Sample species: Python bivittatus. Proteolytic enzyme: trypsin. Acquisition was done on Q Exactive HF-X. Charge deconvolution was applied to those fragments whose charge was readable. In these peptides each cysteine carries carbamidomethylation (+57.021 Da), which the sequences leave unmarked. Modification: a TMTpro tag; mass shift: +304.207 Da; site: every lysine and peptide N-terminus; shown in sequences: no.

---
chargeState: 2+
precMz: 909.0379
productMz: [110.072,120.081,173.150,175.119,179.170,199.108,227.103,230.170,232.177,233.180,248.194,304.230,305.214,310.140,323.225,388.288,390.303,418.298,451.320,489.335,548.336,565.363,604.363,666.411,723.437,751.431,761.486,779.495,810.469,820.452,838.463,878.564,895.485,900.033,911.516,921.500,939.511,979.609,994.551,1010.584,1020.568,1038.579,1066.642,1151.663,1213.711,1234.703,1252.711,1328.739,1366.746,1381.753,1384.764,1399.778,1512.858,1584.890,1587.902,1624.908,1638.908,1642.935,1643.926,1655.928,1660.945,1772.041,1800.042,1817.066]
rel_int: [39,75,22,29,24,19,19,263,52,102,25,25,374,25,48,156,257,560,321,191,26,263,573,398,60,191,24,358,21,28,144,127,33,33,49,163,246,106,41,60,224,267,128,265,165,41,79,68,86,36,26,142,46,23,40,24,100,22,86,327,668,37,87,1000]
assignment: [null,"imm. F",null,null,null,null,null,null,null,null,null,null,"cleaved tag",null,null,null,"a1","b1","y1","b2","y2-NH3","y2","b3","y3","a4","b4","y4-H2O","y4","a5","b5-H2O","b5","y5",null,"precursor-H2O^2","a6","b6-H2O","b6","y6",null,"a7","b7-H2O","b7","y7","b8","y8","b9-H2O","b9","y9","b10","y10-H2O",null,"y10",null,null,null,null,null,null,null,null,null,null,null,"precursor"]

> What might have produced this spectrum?
IADFSTVLTNK, almost certain

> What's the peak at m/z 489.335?
It is b2 at m/z 489.335: the first 2 residues (IA), charge 1+.